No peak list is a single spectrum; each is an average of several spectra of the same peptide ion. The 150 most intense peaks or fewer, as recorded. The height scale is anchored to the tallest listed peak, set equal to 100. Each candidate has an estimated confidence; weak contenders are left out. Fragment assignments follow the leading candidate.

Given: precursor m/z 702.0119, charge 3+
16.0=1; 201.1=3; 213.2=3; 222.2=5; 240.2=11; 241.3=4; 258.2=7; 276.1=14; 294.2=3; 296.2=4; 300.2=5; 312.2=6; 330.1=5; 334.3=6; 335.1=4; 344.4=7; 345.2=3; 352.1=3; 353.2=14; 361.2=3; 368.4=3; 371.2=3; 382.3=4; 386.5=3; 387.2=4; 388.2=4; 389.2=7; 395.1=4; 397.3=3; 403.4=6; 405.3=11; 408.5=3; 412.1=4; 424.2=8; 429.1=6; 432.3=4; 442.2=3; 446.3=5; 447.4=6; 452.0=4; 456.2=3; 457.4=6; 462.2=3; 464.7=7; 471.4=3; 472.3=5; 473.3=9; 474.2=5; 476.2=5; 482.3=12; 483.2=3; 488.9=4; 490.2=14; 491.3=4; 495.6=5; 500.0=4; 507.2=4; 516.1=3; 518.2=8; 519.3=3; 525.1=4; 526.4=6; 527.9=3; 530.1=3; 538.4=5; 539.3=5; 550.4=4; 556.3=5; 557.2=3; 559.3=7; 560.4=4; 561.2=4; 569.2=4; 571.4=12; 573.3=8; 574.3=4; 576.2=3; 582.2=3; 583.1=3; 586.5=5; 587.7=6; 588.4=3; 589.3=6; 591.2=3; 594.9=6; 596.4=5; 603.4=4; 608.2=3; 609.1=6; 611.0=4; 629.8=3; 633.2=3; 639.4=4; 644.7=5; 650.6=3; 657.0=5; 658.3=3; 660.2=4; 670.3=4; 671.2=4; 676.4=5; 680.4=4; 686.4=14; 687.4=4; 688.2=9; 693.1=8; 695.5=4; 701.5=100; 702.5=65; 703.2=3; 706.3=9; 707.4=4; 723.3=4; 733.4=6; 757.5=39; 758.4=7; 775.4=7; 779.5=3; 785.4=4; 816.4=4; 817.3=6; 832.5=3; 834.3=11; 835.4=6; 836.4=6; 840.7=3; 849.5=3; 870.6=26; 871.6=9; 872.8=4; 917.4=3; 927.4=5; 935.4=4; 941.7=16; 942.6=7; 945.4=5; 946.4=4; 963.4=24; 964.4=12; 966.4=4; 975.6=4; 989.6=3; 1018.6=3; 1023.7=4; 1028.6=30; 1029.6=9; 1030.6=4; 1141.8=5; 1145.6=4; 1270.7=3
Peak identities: 680.4 -> y(6), 870.6 -> y(8) +L(+6)A, 941.7 -> y(9) +A, 471.4 -> y(9)^2, 1028.6 -> y(10) +S, 571.4 -> y(11)^2 +L, 1270.7 -> y(12) +E, 276.1 -> b(2) +C(cam)D, 389.2 -> b(3) +I, 490.2 -> b(4) +T, 706.3 -> b(6) +SE, 834.3 -> b(7) +Q, 963.4 -> b(8) +E, 482.3 -> b(8)^2, 733.4 -> y(7)-H2O, 371.2 -> b(3)-H2O, 817.3 -> b(7)-NH3, 361.2 -> a(3), 491.3 -> b(4) isotope, 707.4 -> b(6) isotope, 835.4 -> b(7) isotope, 871.6 -> y(8) isotope, 942.6 -> y(9) isotope, 964.4 -> b(8) isotope, 1029.6 -> y(10) isotope
Peptide: C(cam)DITSEQELSAL(+6)ADFAISK
Match confidence: high
Modified residues: carbamidomethylation on C1 and a heavy SILAC label on L12; Calculated mass: 2103.0137 Da; Protein match: 7alpha-hydroxysteroid dehydrogenase (hdhA, P0AET8); Taxon: Escherichia coli

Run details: Sample organism: Escherichia coli. The method of fragmentation was HCD. Fragment tolerance: 0.5 m/z.